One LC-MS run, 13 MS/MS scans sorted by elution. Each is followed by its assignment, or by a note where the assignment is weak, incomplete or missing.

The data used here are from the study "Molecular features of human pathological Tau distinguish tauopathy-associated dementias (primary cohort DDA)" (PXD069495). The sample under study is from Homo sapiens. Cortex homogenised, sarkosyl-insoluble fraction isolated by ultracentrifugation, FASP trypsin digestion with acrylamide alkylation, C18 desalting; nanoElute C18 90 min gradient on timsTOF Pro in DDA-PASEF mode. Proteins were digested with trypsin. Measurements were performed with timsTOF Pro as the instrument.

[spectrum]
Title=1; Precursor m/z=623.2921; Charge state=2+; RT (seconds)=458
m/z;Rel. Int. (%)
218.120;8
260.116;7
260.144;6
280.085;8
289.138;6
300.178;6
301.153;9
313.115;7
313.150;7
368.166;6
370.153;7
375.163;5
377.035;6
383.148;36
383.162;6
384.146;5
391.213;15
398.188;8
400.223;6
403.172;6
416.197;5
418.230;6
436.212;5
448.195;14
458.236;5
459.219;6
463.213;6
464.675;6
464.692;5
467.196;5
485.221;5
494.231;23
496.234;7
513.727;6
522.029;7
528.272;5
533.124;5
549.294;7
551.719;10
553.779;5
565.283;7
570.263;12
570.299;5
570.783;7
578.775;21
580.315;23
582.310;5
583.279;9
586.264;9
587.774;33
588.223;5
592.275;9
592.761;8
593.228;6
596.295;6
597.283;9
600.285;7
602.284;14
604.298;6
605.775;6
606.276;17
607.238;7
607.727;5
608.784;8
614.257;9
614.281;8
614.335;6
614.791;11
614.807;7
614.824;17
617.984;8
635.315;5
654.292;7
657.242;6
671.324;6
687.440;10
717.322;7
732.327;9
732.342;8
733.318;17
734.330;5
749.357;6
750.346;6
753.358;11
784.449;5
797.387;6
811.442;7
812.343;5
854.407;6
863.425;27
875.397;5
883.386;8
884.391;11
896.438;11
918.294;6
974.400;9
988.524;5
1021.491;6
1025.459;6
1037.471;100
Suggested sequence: AHC[Propionamide]IQQMTS[Formyl]K, low or AHC[Propionamide]IQQMT[Formyl]SK, very low
Observed mass: 1244.570 Da
Explained peaks (best match): 368.17 b(6)-NH3(2+) | 383.15 b(3) | 416.20 int C[Propionamide]IQ | 494.23 y(4) | 496.23 b(4) | 578.78 y(9)-H2O(2+) | 587.77 y(9)(2+) | 606.28 b(5)-H2O | 614.28 precursor-H2O(2+) | 732.34 y(6)-H2O | 733.32 y(6)-NH3 | 734.33 b(6)-H2O | 750.35 y(6) | 863.43 y(7) | 883.39 b(7) | 1037.47 y(8)

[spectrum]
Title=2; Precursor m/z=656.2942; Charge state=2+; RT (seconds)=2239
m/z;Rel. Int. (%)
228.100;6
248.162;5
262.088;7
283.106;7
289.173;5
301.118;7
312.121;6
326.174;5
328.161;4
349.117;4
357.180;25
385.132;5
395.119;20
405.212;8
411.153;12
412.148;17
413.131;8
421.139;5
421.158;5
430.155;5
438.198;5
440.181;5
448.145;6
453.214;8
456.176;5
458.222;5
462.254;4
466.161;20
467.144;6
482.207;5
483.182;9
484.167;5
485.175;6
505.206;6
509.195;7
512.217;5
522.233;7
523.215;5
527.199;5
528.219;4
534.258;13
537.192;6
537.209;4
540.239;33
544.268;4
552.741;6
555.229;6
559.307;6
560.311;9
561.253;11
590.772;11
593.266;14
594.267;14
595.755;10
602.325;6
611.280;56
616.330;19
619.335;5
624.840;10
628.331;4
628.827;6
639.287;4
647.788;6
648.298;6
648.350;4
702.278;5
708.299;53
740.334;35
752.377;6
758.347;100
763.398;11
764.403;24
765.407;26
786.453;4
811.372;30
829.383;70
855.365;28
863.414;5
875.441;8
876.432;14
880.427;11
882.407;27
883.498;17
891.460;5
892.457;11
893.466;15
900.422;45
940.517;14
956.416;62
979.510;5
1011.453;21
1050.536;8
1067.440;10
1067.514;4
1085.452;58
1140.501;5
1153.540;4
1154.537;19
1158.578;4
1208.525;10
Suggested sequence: DGQE[Dehydrated]AAFASYDR, medium or D[Dehydrated]GQEAAFASYDR, very low
Observed mass: 1310.574 Da
Explained peaks (best match): 283.11 b(3)-H2O | 301.12 b(3) | 395.12 b(4)-NH3 | 412.15 b(4) | 453.21 y(3) | 466.16 b(5)-NH3 | 483.18 b(5) | 522.23 y(4)-H2O | 523.22 y(4)-NH3 | 537.19 b(6)-NH3 | 540.24 y(4) | 561.25 y(10)-H2O(2+) | 593.27 y(5)-H2O | 611.28 y(5) | 740.33 y(6)-H2O | 758.35 y(6) | 811.37 y(7)-H2O | 829.38 y(7) | 882.41 y(8)-H2O | 900.42 y(8) | 1011.45 y(9)

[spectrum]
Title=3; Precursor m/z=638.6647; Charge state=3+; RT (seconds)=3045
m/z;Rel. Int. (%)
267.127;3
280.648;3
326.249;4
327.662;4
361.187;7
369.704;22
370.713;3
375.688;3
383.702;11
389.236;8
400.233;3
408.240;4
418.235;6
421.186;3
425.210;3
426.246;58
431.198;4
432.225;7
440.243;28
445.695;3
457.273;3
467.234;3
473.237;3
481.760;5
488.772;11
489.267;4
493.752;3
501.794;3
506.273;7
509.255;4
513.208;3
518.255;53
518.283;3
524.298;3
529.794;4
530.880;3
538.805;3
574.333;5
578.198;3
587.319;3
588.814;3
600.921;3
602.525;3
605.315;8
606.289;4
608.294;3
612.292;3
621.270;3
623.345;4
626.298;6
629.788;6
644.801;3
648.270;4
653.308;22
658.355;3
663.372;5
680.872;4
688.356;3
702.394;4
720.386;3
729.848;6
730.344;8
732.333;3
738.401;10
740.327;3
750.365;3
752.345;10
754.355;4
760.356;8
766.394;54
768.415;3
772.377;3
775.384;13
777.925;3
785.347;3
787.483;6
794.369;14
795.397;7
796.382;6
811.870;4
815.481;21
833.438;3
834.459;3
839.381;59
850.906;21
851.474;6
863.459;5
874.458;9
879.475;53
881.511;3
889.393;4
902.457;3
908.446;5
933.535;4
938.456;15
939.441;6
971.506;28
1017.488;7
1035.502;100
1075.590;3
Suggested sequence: [Formyl]-LKDHMLIPVSM[Oxidation]SELEK, medium or LK[Formyl]DHMLIPVSM[Oxidation]SELEK, very low
Observed mass: 1912.972 Da
Explained peaks (best match): 383.70 b(6)(2+) | 389.24 y(3) | 431.20 int PVSM[Oxidation] | 440.24 b(7)(2+) | 488.77 b(8)(2+) | 509.26 y(9)-H2O(2+) | 518.26 y(9)(2+) | 518.28 y(4) | 529.79 b(9)-NH3(2+) | 605.32 y(5) | 653.31 b(5) | 688.36 y(12)-NH3(2+) | 738.40 a(6) | 752.35 y(6) | 766.39 b(6) | 775.38 y(7)-CH4SO | 839.38 y(7) | 874.46 y(8)-CH4SO | 879.48 b(7) | 938.46 y(8) | 971.51 y(9)-CH4SO | 1017.49 y(9)-H2O | 1035.50 y(9) | 1075.59 b(9)

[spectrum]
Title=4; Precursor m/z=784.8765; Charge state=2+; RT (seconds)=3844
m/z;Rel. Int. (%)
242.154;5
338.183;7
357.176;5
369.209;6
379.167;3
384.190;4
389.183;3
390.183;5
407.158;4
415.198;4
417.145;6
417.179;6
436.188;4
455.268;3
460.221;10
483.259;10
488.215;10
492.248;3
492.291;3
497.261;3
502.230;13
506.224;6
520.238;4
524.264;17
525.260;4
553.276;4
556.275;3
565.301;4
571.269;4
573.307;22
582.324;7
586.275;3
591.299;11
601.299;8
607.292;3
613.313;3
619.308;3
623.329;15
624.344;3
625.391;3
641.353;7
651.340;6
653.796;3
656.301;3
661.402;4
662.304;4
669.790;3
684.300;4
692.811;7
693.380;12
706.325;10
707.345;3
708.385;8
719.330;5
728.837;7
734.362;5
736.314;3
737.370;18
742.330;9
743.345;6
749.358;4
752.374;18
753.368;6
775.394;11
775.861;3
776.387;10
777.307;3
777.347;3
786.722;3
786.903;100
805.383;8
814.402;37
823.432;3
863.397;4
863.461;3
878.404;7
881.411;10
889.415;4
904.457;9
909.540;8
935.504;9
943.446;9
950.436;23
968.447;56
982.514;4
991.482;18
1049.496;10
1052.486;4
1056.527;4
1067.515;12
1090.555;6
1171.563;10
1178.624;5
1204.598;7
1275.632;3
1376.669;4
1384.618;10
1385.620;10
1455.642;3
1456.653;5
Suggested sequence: IAGD[Dehydrated]YVSEEVWYR, low or IAGDYVS[Dehydrated]EEVWYR, very low
Observed mass: 1567.738 Da
Explained peaks (best match): 242.15 b(3) | 338.18 y(2) | 415.20 int EVW | 417.18 int GD[Dehydrated]YV | 502.23 b(5) | 524.26 y(3) | 525.26 y(8)-H2O(2+) | 573.31 a(6) | 601.30 b(6) | 623.33 y(4) | 684.30 y(11)-NH3(2+) | 692.81 y(11)(2+) | 719.33 y(12)-H2O(2+) | 734.36 y(5)-H2O | 752.37 y(5) | 775.86 precursor-H2O(2+) | 863.40 y(6)-H2O | 881.41 y(6) | 950.44 y(7)-H2O | 968.45 y(7) | 1049.50 y(8)-H2O | 1067.52 y(8) | 1384.62 y(11) | 1385.62 y(11) M+1 | 1455.64 y(12) | 1456.65 y(12) M+1

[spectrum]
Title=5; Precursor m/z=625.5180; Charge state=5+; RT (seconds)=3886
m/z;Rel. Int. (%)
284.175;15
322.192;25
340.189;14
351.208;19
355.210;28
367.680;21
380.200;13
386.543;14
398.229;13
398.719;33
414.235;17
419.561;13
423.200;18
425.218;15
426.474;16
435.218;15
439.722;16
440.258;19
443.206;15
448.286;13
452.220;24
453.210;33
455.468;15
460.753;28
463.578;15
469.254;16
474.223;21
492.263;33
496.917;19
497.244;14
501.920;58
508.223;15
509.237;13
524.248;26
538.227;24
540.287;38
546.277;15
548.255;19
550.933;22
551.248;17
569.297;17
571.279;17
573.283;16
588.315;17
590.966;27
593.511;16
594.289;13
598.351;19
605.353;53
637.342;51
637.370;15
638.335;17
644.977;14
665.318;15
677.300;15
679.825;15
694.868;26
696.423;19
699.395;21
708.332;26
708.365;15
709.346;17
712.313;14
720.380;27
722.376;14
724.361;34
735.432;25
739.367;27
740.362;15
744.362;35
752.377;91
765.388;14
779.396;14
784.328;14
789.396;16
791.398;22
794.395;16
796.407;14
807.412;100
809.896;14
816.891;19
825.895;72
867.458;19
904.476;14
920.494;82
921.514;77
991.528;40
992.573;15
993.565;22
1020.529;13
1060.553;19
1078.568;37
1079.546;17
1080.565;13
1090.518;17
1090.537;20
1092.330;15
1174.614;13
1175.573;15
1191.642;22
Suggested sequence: KVADALTN[Ammonia-loss]AVAHVDDM[Oxidation]PNALSALSDLHAHK, medium
Observed mass: 3122.554 Da
Explained peaks: 284.18 y(2) | 355.21 y(3) | 398.72 b(8)(2+) | 414.24 b(4) | 423.20 int AHVD | 453.21 int SDLH | 460.75 y(8)(2+) | 463.58 b(14)(3+) | 492.26 y(4) | 501.92 b(15)(3+) | 550.93 b(16)(3+) | 598.35 b(6) | 605.35 y(5) | 637.34 b(13)(2+) | 644.98 b(19)(3+) | 694.87 b(14)(2+) | 699.40 b(7) | 720.38 y(6) | 752.38 b(15)(2+) | 779.40 b(8)-NH3 | 789.40 y(7)-H2O | 807.41 y(7) | 816.89 b(16)-H2O(2+) | 825.90 b(16)(2+) | 867.46 b(9) | 920.49 y(8) | 991.53 y(9) | 1020.53 b(11)-NH3 | 1060.55 y(10)-H2O | 1078.57 y(10) | 1174.61 b(12) | 1191.64 y(11)

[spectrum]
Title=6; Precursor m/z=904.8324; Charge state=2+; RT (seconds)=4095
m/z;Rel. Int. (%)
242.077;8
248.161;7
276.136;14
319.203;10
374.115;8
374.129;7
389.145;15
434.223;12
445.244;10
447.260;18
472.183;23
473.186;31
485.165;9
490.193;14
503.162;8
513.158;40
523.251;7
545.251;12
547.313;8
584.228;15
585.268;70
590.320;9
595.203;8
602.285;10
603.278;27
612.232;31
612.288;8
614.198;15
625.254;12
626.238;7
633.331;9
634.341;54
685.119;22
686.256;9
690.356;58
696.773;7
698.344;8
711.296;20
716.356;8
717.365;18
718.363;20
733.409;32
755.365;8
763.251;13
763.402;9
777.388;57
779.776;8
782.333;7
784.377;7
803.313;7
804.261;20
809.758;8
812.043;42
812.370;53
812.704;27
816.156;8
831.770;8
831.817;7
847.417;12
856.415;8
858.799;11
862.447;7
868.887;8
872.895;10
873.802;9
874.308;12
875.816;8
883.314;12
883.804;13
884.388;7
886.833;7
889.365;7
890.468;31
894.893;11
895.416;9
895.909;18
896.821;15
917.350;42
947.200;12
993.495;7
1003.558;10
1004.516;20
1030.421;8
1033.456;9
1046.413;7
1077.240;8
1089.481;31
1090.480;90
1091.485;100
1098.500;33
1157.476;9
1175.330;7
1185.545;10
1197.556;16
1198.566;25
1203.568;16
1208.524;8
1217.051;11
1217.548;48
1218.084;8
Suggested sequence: DEEEEMMEVSLDATK plus an iron(III) ion in place of three protons (+52.911 Da), site not determined, low
Observed mass: 1807.650 Da
Explained peaks: 248.16 y(2) | 319.20 y(3) | 374.12 b(3) | 434.22 y(4) | 503.16 b(4) | 547.31 y(5) | 634.34 y(6) | 685.12 b(5) | 733.41 y(7) | 816.16 b(6) | 862.45 y(8) | 947.20 b(7) | 993.50 y(9) | 1175.33 b(9)

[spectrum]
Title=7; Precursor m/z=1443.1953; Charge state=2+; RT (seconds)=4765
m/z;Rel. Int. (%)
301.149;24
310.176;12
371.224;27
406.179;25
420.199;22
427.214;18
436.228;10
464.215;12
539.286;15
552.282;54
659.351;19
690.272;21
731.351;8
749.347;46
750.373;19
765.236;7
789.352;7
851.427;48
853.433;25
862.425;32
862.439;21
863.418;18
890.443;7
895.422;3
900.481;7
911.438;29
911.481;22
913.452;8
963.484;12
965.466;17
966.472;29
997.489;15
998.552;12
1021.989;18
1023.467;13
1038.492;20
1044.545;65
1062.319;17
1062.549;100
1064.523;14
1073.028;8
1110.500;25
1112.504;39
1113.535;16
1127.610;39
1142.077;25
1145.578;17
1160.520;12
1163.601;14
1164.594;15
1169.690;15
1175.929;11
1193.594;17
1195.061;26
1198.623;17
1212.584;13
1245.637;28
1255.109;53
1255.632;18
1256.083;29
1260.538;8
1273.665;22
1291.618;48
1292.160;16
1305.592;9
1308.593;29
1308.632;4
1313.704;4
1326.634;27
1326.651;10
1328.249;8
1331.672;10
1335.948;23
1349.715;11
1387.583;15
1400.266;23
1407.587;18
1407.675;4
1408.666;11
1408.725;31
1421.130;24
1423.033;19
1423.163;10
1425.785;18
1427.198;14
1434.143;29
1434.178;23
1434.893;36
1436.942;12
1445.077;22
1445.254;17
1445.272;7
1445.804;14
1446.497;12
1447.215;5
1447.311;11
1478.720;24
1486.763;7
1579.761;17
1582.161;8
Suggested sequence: AYAASPTSITVTWETPVSGN[Deamidated]GEIQNYK, fairly high
Modifications: deamidation on N20; Calculated mass: 2884.3767 Da; Precursor error: -0.2 ppm; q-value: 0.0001; Observed mass: 2884.376 Da
Explained peaks: 310.18 y(2) | 464.22 b(5) | 552.28 y(4) | 749.35 b(8) | 851.43 y(7) | 862.43 b(9) | 963.48 b(10) | 1023.47 y(9) | 1044.55 b(11)-H2O | 1062.55 b(11) | 1110.50 y(10) | 1145.58 b(12)-H2O | 1163.60 b(12) | 1255.11 y(23)(2+) | 1331.67 b(13)-H2O | 1407.68 y(13) | 1434.18 precursor-H2O(2+) | 1478.72 b(14) | 1579.76 b(15)

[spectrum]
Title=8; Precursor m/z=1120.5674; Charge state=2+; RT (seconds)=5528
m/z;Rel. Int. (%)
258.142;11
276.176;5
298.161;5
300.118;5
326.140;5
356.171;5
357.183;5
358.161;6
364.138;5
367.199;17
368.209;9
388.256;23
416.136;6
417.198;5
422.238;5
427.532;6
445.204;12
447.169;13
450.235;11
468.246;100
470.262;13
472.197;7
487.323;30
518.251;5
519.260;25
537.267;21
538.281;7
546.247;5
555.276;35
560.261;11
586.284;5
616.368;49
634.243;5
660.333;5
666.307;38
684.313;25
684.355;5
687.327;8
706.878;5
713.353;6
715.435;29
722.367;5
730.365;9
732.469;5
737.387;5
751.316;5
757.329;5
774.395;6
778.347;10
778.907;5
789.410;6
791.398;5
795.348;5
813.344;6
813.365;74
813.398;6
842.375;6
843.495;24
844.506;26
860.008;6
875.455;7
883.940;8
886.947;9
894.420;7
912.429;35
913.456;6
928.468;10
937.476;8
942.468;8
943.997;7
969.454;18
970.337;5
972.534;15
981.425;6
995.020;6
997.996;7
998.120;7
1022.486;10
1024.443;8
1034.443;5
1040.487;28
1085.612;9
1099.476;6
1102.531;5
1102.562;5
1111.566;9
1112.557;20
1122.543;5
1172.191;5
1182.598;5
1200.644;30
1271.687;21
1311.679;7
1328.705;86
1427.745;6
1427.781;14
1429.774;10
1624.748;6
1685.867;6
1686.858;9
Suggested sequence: [Glu->pyro-Glu]-EAALTSEEVGADLEQVEVLQK, medium
Observed mass: 2239.120 Da
Explained peaks: 258.14 y(2)-NH3 | 358.16 int EEV | 367.20 b(4) | 388.26 y(3) | 447.17 int TSEE | 450.24 b(5)-H2O | 468.25 b(5) | 470.26 int LEQV | 487.32 y(4) | 537.27 b(6)-H2O | 555.28 b(6) | 616.37 y(5) | 666.31 b(7)-H2O | 684.31 b(7) | 715.44 y(6) | 778.91 y(14)(2+) | 795.35 b(8)-H2O | 813.37 b(8) | 843.50 y(7) | 844.51 y(7) M+1 | 886.95 y(16)(2+) | 894.42 b(9)-H2O | 912.43 b(9) | 928.47 y(17)-H2O(2+) | 937.48 y(17)(2+) | 969.45 b(10) | 972.53 y(8) | 1022.49 b(11)-H2O | 1040.49 b(11) | 1085.61 y(9) | 1111.57 precursor-H2O(2+) | 1200.64 y(10) | 1271.69 y(11) | 1311.68 y(12)-NH3 | 1328.71 y(12) | 1427.78 y(13) | 1624.75 b(16) | 1685.87 y(15) | 1686.86 y(15) M+1

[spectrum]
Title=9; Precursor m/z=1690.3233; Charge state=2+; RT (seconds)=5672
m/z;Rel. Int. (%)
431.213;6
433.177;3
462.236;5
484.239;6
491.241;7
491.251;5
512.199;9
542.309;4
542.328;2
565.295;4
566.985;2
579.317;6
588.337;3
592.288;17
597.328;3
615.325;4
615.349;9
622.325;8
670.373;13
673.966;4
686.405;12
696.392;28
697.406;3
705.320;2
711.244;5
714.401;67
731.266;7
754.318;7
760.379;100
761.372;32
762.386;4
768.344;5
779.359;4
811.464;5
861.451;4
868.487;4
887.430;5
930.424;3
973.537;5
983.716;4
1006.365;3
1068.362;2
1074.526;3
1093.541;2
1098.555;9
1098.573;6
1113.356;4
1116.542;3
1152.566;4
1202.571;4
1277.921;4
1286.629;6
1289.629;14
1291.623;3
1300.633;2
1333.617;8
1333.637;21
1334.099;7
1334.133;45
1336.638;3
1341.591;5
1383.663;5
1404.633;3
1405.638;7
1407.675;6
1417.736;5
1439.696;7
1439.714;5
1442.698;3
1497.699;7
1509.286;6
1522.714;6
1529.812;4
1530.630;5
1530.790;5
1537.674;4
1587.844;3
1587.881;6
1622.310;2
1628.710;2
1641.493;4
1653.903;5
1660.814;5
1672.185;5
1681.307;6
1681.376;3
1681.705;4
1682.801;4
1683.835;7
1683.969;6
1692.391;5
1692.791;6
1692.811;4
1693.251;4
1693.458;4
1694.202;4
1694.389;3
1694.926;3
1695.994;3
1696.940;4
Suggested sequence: ATLTDLVPGTEYGVGISAVMN[Deamidated]SQQSVPATMNAR, fairly high
Modifications: deamidation on N21; Calculated mass: 3378.6436 Da; Precursor error: -3.4 ppm; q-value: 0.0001; Observed mass: 3378.632 Da
Explained peaks: 431.21 int TLTD | 433.18 int VMN[Deamidated]S | 484.24 b(5)-H2O | 491.24 y(4) | 592.29 y(5) | 597.33 b(6)-H2O | 615.33 b(6) | 686.41 a(7) | 696.39 b(7)-H2O | 714.40 b(7) | 760.38 y(7) | 811.46 b(8) | 868.49 b(9) | 1074.53 y(10) | 1098.57 b(11) | 1202.57 y(11) | 1289.63 y(12) | 1300.63 b(13)-H2O | 1333.64 y(26)(2+) | 1334.13 y(26)(2+) M+1 | 1404.63 y(13) | 1417.74 b(14) | 1439.71 y(28)(2+) | 1587.84 b(16) | 1681.31 precursor-H2O(2+)

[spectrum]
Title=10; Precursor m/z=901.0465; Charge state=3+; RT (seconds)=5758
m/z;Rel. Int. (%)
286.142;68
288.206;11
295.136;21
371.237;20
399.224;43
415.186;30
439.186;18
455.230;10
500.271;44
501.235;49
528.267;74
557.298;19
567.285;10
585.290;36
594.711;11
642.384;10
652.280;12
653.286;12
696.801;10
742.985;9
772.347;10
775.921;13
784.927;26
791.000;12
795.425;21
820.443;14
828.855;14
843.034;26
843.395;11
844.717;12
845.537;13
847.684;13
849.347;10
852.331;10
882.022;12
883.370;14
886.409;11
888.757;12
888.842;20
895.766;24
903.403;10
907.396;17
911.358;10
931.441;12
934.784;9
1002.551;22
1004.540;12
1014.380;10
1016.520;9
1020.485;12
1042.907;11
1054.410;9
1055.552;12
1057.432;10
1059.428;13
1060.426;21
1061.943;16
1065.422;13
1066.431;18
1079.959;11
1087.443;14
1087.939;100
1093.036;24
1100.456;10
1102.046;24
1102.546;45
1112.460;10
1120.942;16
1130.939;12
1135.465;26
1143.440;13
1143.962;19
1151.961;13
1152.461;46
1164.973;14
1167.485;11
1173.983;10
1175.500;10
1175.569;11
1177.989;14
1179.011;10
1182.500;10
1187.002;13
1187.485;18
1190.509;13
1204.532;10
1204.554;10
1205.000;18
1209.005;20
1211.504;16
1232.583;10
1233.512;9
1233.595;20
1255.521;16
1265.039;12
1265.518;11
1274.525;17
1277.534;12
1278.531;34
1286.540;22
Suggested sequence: GVEIEGPLSTETNWDIAHM[Oxidation]ISGFE with an iron(III) ion in place of three protons (+52.911 Da) (unlocalised), low
Observed mass: 2700.118 Da
Explained peaks: 286.14 b(3) | 399.22 b(4) | 439.19 y(4) | 500.27 a(5) | 528.27 b(5) | 567.29 b(6)-H2O | 585.29 b(6) | 594.71 y(10)(2+) | 795.43 b(8) | 907.40 y(8) | 1020.49 y(9) | 1066.43 b(19)-H2O(2+) | 1087.44 y(19)(2+) | 1143.44 y(20)-NH3(2+) | 1151.96 y(20)(2+) | 1175.50 b(21)(2+) | 1277.53 b(23)(2+)

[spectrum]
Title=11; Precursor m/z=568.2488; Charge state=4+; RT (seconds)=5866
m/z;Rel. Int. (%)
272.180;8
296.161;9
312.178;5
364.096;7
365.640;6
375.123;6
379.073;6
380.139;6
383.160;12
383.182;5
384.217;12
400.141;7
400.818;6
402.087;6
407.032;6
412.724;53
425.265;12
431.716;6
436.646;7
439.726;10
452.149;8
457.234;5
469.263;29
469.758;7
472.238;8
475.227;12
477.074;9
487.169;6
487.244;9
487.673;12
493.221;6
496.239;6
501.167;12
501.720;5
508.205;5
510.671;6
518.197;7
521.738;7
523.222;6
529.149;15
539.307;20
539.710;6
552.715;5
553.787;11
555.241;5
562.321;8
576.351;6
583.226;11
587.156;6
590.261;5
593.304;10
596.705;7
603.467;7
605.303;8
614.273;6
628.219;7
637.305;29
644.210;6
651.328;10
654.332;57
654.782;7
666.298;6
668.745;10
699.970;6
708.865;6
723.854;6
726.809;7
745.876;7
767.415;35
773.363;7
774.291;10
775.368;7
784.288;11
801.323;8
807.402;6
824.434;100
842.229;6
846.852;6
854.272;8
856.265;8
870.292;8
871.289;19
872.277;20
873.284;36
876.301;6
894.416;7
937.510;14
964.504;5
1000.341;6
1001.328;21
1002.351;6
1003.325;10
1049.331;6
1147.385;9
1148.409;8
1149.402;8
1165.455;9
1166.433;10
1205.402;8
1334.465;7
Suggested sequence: VGFGNVEDEFWLGLDNIHR plus an iron(III) ion in place of three protons (+52.911 Da), site not determined, fairly high
Observed mass: 2268.966 Da
Explained peaks: 312.18 y(2) | 384.22 y(6)(2+) | 412.72 y(7)(2+) | 425.27 y(3) | 469.26 y(8)(2+) | 475.23 b(5) | 523.22 y(12)(3+) | 539.31 y(4) | 553.79 y(9)-NH3(2+) | 637.31 y(5)-NH3 | 654.33 y(5) | 726.81 y(11)(2+) | 767.42 y(6) | 807.40 y(7)-NH3 | 824.43 y(7) | 937.51 y(8) | 1000.34 b(9) | 1147.39 b(10)

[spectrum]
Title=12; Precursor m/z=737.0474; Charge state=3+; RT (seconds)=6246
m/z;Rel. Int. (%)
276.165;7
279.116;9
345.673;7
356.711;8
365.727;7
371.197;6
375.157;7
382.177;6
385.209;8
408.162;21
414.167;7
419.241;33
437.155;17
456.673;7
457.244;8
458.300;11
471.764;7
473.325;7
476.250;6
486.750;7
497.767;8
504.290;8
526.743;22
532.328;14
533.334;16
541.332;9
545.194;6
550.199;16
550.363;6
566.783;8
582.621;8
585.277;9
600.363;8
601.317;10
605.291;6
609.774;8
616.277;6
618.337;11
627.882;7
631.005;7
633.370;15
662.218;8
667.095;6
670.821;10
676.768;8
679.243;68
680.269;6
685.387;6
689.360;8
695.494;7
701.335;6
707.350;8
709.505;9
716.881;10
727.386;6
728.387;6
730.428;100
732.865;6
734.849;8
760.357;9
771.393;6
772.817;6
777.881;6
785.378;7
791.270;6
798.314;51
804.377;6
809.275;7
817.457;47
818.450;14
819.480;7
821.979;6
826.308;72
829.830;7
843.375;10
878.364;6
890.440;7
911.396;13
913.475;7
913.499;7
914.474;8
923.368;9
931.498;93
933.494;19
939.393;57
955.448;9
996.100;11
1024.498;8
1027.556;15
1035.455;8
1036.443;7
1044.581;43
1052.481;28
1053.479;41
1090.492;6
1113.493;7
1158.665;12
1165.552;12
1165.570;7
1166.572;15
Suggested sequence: none found
Observed mass: 2208.120 Da

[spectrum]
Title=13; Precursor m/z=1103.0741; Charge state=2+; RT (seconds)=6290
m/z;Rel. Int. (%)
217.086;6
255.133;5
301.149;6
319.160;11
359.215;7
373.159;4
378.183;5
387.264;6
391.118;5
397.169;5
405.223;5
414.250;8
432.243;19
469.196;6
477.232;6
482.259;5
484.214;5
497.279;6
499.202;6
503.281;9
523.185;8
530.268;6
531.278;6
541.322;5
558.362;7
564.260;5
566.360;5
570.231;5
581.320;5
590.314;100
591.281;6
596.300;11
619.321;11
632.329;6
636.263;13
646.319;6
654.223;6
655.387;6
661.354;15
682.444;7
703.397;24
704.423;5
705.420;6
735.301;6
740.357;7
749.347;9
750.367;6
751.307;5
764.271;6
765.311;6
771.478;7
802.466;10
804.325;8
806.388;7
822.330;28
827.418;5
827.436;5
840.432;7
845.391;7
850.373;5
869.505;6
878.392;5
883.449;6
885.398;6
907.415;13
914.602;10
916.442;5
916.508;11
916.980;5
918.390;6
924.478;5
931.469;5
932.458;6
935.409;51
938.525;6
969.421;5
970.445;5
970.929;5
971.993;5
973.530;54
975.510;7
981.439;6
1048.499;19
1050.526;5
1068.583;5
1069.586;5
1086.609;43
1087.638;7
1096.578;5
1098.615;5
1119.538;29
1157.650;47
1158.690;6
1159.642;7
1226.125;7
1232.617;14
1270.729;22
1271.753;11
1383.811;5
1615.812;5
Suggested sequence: EGISINC[Trioxidation]GLLALGNVISALGDK, fairly high
Modifications: trioxidation on C7; Calculated mass: 2204.1358 Da; Precursor error: -1.0 ppm; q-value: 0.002; Observed mass: 2204.134 Da
Explained peaks: 301.15 y(3)-H2O | 319.16 y(3) | 432.24 y(4) | 482.26 b(5)-H2O | 503.28 y(5) | 590.31 y(6) | 596.30 b(6)-H2O | 703.40 y(7) | 765.31 b(7) | 802.47 y(8) | 804.33 b(8)-H2O | 822.33 b(8) | 907.42 a(9) | 916.51 y(9) | 918.39 b(9)-NH3 | 935.41 b(9) | 973.53 y(10) | 1048.50 b(10) | 1069.59 y(11)-NH3 | 1086.61 y(11) | 1119.54 b(11) | 1157.65 y(12) | 1232.62 b(12) | 1270.73 y(13) | 1383.81 y(14) | 1615.81 b(16)